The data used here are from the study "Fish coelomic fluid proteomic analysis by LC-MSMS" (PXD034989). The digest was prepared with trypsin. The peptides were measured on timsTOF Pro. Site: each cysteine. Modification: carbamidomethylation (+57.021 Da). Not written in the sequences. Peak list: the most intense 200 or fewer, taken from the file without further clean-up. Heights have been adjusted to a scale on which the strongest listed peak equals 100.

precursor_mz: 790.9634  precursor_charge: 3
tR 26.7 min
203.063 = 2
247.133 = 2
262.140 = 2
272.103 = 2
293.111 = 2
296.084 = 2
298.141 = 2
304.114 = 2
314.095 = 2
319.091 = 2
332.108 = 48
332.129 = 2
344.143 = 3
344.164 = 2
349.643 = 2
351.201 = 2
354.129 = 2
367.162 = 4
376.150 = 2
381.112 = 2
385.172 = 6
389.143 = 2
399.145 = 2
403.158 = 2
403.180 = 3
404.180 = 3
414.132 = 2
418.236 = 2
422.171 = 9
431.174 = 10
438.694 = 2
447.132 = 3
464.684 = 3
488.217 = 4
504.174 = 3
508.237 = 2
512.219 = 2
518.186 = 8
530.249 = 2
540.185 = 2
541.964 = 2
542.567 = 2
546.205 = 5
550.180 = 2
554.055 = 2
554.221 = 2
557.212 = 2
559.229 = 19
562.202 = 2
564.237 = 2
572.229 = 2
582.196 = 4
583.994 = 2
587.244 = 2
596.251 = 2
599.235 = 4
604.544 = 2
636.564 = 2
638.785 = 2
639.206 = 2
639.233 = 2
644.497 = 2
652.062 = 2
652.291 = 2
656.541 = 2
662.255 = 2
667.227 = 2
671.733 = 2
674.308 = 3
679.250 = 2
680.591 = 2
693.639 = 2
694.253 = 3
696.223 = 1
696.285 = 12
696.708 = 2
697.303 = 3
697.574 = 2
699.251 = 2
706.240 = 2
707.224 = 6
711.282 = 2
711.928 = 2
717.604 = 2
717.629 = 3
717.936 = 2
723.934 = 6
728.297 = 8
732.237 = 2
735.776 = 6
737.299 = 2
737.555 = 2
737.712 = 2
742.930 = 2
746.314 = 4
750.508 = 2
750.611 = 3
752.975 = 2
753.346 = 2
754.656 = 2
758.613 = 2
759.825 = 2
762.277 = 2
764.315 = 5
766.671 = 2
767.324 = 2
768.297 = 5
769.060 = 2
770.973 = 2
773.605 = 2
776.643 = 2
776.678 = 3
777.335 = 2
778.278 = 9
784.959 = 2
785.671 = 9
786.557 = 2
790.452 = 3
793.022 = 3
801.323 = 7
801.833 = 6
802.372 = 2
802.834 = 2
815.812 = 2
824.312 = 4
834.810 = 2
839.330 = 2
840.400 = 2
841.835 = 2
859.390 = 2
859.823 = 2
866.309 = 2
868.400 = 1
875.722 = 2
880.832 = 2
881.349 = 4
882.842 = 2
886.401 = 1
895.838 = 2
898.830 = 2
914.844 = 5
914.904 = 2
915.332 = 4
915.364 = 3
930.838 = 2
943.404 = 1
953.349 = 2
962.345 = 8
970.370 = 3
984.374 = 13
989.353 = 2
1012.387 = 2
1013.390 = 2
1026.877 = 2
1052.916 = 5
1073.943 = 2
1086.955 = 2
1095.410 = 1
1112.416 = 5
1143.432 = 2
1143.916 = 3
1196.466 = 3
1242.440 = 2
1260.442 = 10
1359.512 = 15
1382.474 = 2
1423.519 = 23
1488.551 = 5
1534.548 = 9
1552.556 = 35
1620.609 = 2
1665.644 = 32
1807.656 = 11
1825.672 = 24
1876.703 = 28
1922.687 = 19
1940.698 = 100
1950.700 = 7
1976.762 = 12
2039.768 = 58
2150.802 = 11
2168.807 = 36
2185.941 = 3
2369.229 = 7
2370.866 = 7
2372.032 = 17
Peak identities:
  262.140 y2
  422.171 y3
  559.229 y4
  696.285 y5
  767.324 y6
  984.374 y8
  557.212 y9 2+
  1260.442 y10
  1423.519 y11
  1552.556 y12
  1665.644 y13
  1825.672 y14
  1940.698 y15
  2039.768 y16
  680.591 y16 3+
  2168.807 y17
  203.063 b2
  332.108 b3
  431.174 b4
  546.205 b5
  706.240 b6
  1095.410 y9-H2O
  1242.440 y10-H2O
  1359.512 y11-CH4SO
  1488.551 y12-CH4SO
  1534.548 y12-H2O
  824.312 y13-H2O 2+
  1807.656 y14-H2O
  1876.703 y15-CH4SO
  1922.687 y15-H2O
  962.345 y15-NH3 2+
  2150.802 y17-H2O
  314.095 b3-H2O
  304.114 a3
  403.180 a4
  784.959 parent-H2O 3+
  2370.866 parent
  293.111 int EY
  344.143 int DEV
  488.217 int VDCL
  504.174 int EVDC
  518.186 int DCLE
  550.180 int HHCD
Best hit: SDEVDCLEYM(ox)EGCAHHCDK
Match confidence: 99%
Modified residues: oxidation on M10 | Theoretical neutral mass: 2369.8657 Da | Error: +1.1 ppm | Share of listed intensity explained: 60% | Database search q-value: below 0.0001 | Observed mass: 2369.868 Da